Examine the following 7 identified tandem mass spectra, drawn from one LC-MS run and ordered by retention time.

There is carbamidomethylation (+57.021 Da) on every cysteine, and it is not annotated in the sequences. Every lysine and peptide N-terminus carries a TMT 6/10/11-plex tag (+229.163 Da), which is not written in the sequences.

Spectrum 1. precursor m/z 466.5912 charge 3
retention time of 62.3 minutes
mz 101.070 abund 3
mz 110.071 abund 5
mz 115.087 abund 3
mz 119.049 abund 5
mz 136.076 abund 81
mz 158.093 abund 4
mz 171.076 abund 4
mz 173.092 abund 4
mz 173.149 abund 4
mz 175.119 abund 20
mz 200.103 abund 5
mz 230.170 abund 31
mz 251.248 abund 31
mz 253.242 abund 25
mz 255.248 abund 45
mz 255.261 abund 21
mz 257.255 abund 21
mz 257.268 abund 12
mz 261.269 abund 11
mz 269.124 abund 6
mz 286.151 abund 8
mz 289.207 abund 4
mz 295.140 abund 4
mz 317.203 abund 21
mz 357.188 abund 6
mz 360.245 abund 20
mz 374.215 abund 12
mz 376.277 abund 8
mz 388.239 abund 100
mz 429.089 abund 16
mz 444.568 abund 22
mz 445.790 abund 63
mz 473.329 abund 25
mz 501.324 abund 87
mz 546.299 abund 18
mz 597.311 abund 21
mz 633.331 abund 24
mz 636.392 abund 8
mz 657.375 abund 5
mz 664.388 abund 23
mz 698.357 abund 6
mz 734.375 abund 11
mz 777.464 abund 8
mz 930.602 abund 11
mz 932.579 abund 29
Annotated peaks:
immonium Q	101.070
immonium Y	136.076
y(1)-NH3	158.093
internal TA	173.092
y(1)	175.119
internal AQ	200.103
cleaved tag	230.170
y(2)-NH3	286.151
a(1)	289.207
b(1)	317.203
y(3)-NH3	357.188
a(2)	360.245
y(3)	374.215
b(2)	388.239
a(3)	473.329
b(3)	501.324
y(5)	546.299
y(6)	633.331
a(4)	636.392
b(4)	664.388
y(7)	734.375
Top candidate: SAIYTSTAAQR
Reliability: 99%
Other possibilities: -
Mods: only the fixed ones | Calculated monoisotopic mass: 1396.7513 Da | Error: +0.3 ppm | Neutral mass: 1396.752 Da | Order taken from the database: T7-A8, A9-Q10

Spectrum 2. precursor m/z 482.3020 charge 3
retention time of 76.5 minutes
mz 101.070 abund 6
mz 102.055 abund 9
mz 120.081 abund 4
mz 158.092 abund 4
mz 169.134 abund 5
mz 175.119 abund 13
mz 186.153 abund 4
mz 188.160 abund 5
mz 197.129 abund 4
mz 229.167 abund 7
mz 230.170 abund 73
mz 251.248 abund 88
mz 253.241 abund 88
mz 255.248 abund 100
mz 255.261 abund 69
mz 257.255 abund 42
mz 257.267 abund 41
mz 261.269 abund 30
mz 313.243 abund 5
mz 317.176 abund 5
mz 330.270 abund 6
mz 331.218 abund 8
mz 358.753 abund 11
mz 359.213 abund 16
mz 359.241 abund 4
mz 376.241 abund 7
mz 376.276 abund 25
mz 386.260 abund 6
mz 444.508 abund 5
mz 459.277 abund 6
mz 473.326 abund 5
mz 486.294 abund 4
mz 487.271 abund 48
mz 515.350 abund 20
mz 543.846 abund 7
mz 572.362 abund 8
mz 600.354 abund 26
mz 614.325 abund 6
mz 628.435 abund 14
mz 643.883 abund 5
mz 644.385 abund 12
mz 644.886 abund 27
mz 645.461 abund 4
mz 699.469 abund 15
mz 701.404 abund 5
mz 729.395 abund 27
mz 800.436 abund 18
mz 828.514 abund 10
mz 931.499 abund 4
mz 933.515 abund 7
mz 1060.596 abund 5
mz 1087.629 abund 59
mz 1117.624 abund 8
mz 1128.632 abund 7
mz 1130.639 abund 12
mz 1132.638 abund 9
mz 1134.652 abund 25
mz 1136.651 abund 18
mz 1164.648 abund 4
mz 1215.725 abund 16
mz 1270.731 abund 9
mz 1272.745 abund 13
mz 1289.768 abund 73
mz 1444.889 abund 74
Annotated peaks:
immonium Q	101.070
immonium E	102.055
cleaved tag	230.170
a(1)	331.218
y(4)(2+)	358.753
b(1)	359.213
y(1)	376.276
a(2)	459.277
b(2)	487.271
y(2)-NH3	515.350
y(7)(2+)	543.846
a(3)	572.362
b(3)	600.354
y(3)-NH3	628.435
y(3)	645.461
y(4)-NH3	699.469
a(4)	701.404
b(4)	729.395
b(5)	800.436
y(5)-NH3	828.514
precursor	1444.889
Top candidate: EQLEALRK
Reliability: 99%
Other possibilities: -
Mods: only the fixed ones | Calculated monoisotopic mass: 1443.8815 Da | Error: +1.8 ppm | Neutral mass: 1443.884 Da | Order taken from the database: L6-R7

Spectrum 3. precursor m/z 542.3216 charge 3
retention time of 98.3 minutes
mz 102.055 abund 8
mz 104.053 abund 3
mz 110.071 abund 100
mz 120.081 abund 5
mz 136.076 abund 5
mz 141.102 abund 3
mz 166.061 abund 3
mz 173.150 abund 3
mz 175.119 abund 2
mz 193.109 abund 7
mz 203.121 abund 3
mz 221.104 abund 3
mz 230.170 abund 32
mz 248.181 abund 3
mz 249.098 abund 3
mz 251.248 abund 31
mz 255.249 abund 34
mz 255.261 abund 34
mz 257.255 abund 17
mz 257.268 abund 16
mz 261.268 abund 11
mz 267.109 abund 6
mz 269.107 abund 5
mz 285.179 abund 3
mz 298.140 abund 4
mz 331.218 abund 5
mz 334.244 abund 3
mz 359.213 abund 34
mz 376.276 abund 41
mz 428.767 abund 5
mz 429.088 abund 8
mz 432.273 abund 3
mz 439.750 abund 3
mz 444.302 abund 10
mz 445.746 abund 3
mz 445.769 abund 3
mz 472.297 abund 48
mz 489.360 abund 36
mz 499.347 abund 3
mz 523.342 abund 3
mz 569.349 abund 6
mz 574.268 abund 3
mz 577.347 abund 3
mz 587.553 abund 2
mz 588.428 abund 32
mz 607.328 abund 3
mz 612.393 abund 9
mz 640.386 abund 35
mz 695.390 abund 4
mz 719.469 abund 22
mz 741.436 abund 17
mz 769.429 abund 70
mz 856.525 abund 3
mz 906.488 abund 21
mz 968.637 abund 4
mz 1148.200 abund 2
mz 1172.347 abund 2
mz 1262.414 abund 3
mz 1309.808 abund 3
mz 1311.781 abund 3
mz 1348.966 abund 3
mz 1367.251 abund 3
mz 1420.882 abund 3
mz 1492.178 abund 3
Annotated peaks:
immonium E	102.055
immonium M	104.053
immonium H	110.071
cleaved tag	230.170
internal EH-H2O	249.098
internal EH	267.109
internal HM	269.107
internal PAE	298.140
a(1)	331.218
b(1)	359.213
y(1)	376.276
y(5)(2+)	428.767
a(2)	444.302
b(2)	472.297
y(2)	489.360
b(3)	569.349
y(3)	588.428
a(4)	612.393
b(4)	640.386
y(4)	719.469
a(5)	741.436
b(5)	769.429
y(5)	856.525
b(6)	906.488
Top candidate: EIPAEHMVLK
Reliability: 99%
Other possibilities: -
Mods: only the fixed ones | Calculated monoisotopic mass: 1623.9424 Da | Error: +0.4 ppm | Neutral mass: 1623.943 Da | Order taken from the database: none

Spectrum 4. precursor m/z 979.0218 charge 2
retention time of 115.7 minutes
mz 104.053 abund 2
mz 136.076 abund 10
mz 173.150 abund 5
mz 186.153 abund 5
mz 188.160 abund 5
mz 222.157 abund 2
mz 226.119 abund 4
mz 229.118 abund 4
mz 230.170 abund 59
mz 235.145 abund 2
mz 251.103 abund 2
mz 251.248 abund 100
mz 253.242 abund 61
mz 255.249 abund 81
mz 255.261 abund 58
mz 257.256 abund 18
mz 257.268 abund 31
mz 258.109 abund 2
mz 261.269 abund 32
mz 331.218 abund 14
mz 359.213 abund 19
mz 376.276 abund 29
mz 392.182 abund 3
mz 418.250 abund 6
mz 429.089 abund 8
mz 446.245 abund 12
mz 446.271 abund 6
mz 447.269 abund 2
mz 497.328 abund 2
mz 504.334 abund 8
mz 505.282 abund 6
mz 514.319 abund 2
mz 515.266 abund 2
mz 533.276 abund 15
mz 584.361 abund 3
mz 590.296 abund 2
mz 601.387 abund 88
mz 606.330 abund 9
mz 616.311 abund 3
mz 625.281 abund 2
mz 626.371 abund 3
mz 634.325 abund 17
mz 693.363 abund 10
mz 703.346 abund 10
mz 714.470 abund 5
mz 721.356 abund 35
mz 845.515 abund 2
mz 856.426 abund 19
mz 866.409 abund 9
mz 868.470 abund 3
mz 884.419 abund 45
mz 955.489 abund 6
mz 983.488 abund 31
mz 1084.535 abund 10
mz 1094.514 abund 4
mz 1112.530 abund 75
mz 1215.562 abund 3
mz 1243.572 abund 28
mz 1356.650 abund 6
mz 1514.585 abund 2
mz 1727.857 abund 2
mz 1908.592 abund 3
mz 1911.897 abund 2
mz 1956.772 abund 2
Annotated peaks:
immonium M	104.053
immonium Y	136.076
internal PQ	226.119
internal VE	229.118
cleaved tag	230.170
internal SY	251.103
a(1)	331.218
b(1)	359.213
y(1)	376.276
internal YVE	392.182
a(2)	418.250
b(2)	446.245
y(2)	504.334
a(3)	505.282
b(3)-H2O	515.266
b(3)	533.276
y(3)-NH3	584.361
y(3)	601.387
a(4)	606.330
b(4)-H2O	616.311
b(4)	634.325
a(5)	693.363
b(5)-H2O	703.346
y(4)	714.470
b(5)	721.356
y(5)	845.515
a(6)	856.426
b(6)-H2O	866.409
b(6)	884.419
a(7)	955.489
b(7)	983.488
a(8)	1084.535
b(8)-H2O	1094.514
b(8)	1112.530
b(9)	1243.572
b(10)	1356.650
Top candidate: ESSTSYVEMIPQK
Reliability: 99%
Other possibilities: -
Mods: only the fixed ones | Calculated monoisotopic mass: 1956.0280 Da | Error: +0.5 ppm | Neutral mass: 1956.029 Da | Order taken from the database: none

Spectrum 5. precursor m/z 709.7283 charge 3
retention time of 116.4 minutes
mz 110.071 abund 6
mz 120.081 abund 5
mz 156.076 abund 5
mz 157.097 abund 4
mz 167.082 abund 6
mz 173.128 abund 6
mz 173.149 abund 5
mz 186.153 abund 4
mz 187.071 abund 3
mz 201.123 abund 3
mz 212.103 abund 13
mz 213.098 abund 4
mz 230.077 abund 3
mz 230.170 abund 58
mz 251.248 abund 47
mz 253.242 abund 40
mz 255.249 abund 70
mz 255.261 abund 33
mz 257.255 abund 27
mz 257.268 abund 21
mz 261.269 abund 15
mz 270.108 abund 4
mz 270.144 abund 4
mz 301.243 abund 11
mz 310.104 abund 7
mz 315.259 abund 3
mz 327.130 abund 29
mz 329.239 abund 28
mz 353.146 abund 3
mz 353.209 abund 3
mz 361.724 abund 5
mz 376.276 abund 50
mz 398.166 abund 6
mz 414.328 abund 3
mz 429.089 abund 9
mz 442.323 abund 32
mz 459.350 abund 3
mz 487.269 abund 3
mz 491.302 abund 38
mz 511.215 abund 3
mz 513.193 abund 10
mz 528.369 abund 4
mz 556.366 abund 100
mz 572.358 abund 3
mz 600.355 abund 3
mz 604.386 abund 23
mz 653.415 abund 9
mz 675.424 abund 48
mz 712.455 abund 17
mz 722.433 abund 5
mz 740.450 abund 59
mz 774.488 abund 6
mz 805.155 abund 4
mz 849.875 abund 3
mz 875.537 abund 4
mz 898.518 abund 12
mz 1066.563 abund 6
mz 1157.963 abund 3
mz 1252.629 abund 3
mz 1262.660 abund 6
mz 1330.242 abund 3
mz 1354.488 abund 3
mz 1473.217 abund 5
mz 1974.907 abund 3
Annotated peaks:
internal TV-CO	173.128
internal DA	187.071
internal TV	201.123
internal NP	212.103
internal ND	230.077
cleaved tag	230.170
a(1)	301.243
internal PND	327.130
b(1)	329.239
y(1)	376.276
internal PNDA	398.166
a(2)	414.328
b(2)	442.323
y(7)-NH3(2+)	487.269
y(2)	491.302
internal PSPND	511.215
internal PNDAD	513.193
a(3)	528.369
b(3)	556.366
y(3)	604.386
b(4)	653.415
y(4)	675.424
a(5)	712.455
b(5)-H2O	722.433
b(5)	740.450
y(5)	774.488
y(6)	875.537
b(8)	1066.563
b(10)	1252.629
Top candidate: VLNPSPNDADTVAIDK
Reliability: 99%
Other possibilities: -
Mods: only the fixed ones | Calculated monoisotopic mass: 2126.1625 Da | Error: +0.3 ppm | Neutral mass: 2126.163 Da | Order taken from the database: P6-D8, A9-D10

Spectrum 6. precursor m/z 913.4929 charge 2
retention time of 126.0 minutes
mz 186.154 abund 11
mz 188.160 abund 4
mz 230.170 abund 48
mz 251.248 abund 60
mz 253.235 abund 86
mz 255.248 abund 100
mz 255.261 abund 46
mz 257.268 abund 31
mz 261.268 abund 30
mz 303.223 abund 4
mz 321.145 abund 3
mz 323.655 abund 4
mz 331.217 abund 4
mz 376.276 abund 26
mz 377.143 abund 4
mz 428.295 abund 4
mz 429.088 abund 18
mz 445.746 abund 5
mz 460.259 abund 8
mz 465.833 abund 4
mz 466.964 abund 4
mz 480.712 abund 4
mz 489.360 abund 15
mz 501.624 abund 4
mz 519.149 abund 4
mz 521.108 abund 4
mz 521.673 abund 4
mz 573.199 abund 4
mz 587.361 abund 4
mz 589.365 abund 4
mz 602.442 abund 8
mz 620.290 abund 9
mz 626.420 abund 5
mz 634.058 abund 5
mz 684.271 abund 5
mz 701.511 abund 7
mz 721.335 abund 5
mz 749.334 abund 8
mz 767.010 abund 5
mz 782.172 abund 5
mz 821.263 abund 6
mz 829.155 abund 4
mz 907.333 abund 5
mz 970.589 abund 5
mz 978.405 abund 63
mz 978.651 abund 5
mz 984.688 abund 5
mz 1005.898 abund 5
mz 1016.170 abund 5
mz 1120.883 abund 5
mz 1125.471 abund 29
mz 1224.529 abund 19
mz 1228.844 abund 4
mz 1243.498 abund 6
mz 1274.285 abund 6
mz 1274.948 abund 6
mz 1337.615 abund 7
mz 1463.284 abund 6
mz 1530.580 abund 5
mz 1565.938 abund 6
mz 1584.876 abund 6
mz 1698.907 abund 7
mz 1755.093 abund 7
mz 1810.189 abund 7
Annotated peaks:
cleaved tag	230.170
a(1)	303.223
b(1)	331.217
y(1)	376.276
internal NDF	377.143
b(2)	460.259
y(2)	489.360
internal CEND	519.149
y(3)	602.442
b(3)	620.290
y(4)	701.511
a(4)	721.335
b(4)	749.334
b(6)	978.405
b(7)	1125.471
b(8)	1224.529
b(9)	1337.615
Top candidate: TECENDFVLIK
Reliability: 99%
Other possibilities: -
Mods: only the fixed ones | Calculated monoisotopic mass: 1824.9697 Da | Error: +0.8 ppm | Neutral mass: 1824.971 Da | Order taken from the database: N5-D6

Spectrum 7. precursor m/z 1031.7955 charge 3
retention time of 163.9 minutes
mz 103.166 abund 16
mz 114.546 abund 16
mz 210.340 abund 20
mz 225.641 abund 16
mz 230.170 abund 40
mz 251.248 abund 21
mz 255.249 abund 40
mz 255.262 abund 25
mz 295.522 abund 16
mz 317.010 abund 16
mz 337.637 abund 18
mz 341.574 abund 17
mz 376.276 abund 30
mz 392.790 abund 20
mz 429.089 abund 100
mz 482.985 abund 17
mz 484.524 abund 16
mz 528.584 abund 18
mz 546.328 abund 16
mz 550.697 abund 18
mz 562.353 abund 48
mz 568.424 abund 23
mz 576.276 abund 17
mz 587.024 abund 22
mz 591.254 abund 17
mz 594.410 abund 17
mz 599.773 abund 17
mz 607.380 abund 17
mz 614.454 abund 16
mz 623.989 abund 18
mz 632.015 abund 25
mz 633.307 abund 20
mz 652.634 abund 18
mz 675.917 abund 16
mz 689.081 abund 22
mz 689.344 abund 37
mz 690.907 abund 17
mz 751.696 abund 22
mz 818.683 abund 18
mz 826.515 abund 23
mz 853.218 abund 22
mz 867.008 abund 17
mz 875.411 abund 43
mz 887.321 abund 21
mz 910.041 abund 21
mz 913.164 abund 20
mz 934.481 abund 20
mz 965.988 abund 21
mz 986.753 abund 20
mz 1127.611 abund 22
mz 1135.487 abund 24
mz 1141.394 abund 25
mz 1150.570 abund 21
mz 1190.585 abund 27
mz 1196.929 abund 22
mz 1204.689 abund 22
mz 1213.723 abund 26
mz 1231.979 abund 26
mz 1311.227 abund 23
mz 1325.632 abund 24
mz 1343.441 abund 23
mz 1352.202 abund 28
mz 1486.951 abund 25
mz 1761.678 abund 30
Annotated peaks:
cleaved tag	230.170
y(1)	376.276
a(3)	546.328
y(2)	562.353
b(4)	689.344
b(6)	875.411
b(8)	1135.487
y(8)	1150.570
Top candidate: ACLDEGMEPTCFESSDDMGGLWK
Reliability: 90%
Other possibilities: -
Mods: only the fixed ones | Calculated monoisotopic mass: 3092.3641 Da | Error: +0.2 ppm | Neutral mass: 3092.365 Da | Order taken from the database: A1-D4, E5-G6, M7-E8, P9-S15, D16-L21

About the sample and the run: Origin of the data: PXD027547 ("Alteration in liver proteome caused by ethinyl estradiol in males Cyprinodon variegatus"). In terms of species, the sample is from Cyprinodon variegatus. Sample conditions: run type: fraction series; material: liver; sex: male; TMT mix: 5 ethinyl estradiol 100 ng/L pools and 5 solvent control (DMSO) pools; time: 7 days exposure. enzyme=trypsin. The mass spectrometer was LTQ Orbitrap Elite.